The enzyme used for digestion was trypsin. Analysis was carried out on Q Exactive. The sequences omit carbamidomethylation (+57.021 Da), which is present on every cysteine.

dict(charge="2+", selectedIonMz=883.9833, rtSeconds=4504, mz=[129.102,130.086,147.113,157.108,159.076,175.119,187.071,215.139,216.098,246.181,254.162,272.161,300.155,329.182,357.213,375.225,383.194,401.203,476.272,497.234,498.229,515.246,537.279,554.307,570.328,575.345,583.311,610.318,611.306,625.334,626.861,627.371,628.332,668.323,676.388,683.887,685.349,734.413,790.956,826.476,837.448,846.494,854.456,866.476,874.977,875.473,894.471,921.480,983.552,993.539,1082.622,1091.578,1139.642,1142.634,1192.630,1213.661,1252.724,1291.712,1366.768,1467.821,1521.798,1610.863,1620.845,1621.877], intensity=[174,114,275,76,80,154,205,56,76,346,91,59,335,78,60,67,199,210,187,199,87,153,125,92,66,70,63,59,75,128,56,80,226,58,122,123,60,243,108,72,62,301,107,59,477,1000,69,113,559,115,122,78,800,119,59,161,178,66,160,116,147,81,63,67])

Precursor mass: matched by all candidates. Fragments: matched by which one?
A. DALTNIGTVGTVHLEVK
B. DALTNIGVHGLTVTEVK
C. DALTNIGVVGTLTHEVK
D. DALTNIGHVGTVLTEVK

Answer: B
The b and y ion matches total 22 for A, 31 for B, 23 for C and 26 for D.

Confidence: 99%
What each peak is: y1-H2O 129.10, y1-NH3 130.09, y1 147.11, a2 159.08, b2 187.07, internal LT 215.14, internal TN 216.10, y2 246.18, a3 272.16, b3 300.16, internal LTN 329.18, y3-H2O 357.21, y3 375.23, b4-H2O 383.19, b4 401.20, y4 476.27, b5-H2O 497.23, b5 515.25, y11^2 570.33, y5 575.35, b6-H2O 610.32, b6-NH3 611.31, y12^2 626.86, b6 628.33, b7-NH3 668.32, y6 676.39, y13^2 683.89, b7 685.35, y14^2 734.41, y15^2 790.96, y16^2 826.48, y8 846.49, precursor-H2O^2 874.98, precursor-NH3^2 875.47, b9 921.48, y9 983.55, y10 1082.62, b11 1091.58, y11 1139.64, b12 1192.63, y12 1252.72, b13 1291.71, y13 1366.77, y14 1467.82, b15 1521.80, b16 1620.85